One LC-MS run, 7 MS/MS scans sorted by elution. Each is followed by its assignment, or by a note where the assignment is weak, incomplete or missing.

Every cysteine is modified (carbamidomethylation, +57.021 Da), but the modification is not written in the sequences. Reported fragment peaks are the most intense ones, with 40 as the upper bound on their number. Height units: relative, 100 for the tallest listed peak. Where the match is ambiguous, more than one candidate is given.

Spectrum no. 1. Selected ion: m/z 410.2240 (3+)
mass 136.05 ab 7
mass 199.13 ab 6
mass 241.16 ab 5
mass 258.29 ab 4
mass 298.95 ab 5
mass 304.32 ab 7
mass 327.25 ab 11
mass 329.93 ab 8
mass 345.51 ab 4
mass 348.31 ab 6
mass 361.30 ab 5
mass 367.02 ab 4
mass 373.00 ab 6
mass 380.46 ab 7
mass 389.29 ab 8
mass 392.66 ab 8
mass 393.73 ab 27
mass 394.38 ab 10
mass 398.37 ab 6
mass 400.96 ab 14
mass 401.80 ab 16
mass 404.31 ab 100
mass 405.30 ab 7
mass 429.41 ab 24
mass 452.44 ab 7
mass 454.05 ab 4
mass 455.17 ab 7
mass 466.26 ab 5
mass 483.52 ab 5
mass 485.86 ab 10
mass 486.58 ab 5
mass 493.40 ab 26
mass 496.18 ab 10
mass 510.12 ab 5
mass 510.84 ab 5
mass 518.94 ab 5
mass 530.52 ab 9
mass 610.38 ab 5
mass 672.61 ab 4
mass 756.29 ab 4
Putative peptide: EELAKPKEER, probability 0.85
Marked peaks:
precursor-H2O^3: 404.31
y6^2: 393.73
y7^2: 429.41
y8^2: 485.86
y5^2: 329.93
y2: 304.32
b2-H2O: 241.16

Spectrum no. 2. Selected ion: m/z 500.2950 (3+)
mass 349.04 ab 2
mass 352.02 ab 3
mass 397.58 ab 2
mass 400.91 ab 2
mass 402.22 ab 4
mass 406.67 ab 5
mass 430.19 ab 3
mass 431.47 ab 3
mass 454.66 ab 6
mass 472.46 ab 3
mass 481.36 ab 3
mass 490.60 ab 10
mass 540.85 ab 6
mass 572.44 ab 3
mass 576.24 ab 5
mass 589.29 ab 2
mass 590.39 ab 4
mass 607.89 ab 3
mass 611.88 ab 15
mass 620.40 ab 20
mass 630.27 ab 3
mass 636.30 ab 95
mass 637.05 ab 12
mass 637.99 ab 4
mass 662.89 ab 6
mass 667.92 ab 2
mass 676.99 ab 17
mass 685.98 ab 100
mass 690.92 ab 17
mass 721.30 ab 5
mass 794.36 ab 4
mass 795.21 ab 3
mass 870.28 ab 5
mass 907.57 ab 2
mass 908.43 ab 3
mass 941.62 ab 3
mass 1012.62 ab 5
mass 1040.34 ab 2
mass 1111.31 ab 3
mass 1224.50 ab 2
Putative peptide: KVGALRDEVEAAIK, probability 0.90
Marked peaks:
y13^2: 685.98
y12^2: 636.30
b12^2: 620.40
b13^2 or y13-H2O^2: 676.99
y4: 402.22
y11^2: 607.89
y10^2: 572.44
y6: 630.27

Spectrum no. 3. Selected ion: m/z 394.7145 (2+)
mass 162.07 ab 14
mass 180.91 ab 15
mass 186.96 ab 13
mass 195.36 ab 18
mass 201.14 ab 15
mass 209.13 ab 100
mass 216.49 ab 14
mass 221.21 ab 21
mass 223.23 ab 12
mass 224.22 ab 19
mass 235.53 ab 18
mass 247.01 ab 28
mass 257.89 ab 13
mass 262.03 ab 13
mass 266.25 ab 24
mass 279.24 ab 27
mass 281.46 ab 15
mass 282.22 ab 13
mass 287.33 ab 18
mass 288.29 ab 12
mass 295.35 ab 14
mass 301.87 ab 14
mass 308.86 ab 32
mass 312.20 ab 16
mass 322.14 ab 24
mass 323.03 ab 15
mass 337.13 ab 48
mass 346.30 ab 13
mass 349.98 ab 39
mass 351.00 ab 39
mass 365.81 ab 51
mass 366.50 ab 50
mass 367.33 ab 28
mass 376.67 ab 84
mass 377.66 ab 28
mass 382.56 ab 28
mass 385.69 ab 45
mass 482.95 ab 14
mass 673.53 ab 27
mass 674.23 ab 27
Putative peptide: no reliable match

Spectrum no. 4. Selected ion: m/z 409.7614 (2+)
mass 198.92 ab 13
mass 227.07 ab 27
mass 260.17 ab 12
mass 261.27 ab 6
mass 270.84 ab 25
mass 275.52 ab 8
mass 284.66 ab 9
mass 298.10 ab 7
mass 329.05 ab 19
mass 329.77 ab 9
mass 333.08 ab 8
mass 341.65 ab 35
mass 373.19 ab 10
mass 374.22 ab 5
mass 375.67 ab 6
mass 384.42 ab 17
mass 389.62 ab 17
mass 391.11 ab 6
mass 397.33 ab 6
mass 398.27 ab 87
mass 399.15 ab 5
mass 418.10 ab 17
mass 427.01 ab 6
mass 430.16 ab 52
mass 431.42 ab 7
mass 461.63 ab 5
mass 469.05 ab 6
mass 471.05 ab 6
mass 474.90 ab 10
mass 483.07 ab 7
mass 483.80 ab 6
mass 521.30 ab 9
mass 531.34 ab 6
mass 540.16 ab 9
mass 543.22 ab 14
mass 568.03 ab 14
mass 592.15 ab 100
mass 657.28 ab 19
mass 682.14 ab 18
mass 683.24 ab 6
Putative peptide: LLAFIGGK, probability 0.65
Marked peaks:
y6: 592.15
b2: 227.07
a2: 198.92
y5: 521.30
b5-H2O: 540.16
b3: 298.10

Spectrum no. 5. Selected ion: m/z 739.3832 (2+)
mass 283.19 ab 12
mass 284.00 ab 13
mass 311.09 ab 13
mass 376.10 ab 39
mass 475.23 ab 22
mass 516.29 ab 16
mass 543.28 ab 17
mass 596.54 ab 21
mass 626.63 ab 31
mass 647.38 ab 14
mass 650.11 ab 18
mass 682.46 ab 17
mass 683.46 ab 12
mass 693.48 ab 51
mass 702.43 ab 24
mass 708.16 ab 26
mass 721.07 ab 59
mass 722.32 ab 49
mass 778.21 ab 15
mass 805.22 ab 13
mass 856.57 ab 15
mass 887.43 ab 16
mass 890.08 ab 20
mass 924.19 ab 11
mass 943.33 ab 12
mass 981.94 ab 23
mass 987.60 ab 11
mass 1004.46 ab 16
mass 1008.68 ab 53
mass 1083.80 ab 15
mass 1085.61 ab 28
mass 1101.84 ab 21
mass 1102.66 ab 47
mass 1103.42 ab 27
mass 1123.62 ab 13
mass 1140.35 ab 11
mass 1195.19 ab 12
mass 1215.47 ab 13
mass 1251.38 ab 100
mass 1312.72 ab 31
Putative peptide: unknown

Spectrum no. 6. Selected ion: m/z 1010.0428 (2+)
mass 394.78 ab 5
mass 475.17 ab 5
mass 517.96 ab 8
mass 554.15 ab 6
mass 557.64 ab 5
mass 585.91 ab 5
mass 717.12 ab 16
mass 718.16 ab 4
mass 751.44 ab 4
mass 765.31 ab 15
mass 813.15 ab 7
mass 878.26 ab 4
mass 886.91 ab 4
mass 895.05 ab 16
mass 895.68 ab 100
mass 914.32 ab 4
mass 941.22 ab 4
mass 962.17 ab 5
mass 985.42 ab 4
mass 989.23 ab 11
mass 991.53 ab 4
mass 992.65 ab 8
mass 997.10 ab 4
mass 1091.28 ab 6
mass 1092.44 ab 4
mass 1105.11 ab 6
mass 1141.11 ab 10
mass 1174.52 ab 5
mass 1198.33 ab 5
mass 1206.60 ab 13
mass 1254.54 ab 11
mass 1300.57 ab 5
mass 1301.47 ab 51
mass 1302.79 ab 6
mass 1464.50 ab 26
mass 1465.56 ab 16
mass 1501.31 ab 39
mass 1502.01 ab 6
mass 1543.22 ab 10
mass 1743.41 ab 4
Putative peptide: FQELPVVTVQLPMFNEK, probability 0.40
Marked peaks:
b13-H2O: 1464.50
b13-H2O+i: 1465.56
y6: 765.31
y10: 1206.60
y8-NH3: 989.23
b11: 1254.54
b4: 517.96
b7: 813.15
y13^2: 751.44
y7: 878.26
a9: 985.42
b8: 914.32

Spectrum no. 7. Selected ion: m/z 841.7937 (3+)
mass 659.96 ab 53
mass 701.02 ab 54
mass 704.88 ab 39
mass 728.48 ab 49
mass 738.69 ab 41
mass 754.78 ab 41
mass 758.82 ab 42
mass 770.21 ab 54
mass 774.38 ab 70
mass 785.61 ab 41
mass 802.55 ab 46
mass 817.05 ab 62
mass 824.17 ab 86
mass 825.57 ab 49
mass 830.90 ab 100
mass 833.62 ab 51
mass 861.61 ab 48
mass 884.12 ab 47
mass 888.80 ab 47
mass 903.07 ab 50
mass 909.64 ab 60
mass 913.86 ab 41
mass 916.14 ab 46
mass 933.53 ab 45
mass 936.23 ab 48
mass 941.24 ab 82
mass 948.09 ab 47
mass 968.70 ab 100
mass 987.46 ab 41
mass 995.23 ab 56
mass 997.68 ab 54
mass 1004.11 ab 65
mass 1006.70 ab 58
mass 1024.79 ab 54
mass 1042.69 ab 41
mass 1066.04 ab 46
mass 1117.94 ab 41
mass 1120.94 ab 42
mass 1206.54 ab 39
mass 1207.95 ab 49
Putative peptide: none found

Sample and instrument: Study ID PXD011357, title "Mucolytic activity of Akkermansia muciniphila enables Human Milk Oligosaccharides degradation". Biological source: Akkermansia muciniphila ATCC BAA-835. The study asks whether Akkermansia muciniphila can grow on human milk and degrade human milk oligosaccharides using its mucin-degrading enzymes. Label-free proteomics compared cells grown in basal medium with purified mucin (15 h) against cells grown with 10% human milk (48 h), with 4 biological replicates each and each gel lane cut into three slices. Cell pellets lysed in SDS/DTT buffer by sonication; 40 µg protein run on a Bis-Tris gel, each lane cut into 3 slices, in-gel trypsin digestion; nLC-MS/MS on LTQ-Orbitrap XL, MaxQuant label-free quantification. Sample details: strain: Muc T (ATCC BAA-835); material: cells; genotype: wild type; medium: basal medium with 0.5% purified mucin; time: 15 h. Digestion enzyme: trypsin. Fragmentation technique: CID. MS2 resolution: low (0.5 m/z tolerance).